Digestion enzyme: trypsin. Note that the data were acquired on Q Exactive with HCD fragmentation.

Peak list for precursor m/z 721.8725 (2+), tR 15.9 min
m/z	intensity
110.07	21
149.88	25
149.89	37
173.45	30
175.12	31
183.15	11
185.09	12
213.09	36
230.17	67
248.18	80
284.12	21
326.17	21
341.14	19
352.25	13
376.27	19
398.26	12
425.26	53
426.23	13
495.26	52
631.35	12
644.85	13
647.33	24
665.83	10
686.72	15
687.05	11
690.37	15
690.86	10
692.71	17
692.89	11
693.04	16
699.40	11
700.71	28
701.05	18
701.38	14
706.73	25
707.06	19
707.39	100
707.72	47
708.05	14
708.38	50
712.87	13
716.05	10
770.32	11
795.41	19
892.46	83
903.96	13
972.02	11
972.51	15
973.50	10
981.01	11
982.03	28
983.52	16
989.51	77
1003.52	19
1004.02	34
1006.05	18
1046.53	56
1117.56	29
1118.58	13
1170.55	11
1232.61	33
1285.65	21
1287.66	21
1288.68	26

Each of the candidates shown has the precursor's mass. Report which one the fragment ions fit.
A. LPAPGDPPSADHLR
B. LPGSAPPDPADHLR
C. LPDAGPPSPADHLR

Result: C, LPDAGPPSPADHLR.

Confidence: firm
Matched peaks: Imm-H 110.07; y1 175.12; a2 183.15; int(PDA) 284.12; b3 326.17; int(PDAG) 341.14; y3 425.26; y9²⁺ 495.26; y6-H2O 690.37; y6 708.38; prec-H2O²⁺ 712.87; y7 795.41; y8 892.46; y9 989.51; y10 1046.53; y11 1117.56; y12 1232.61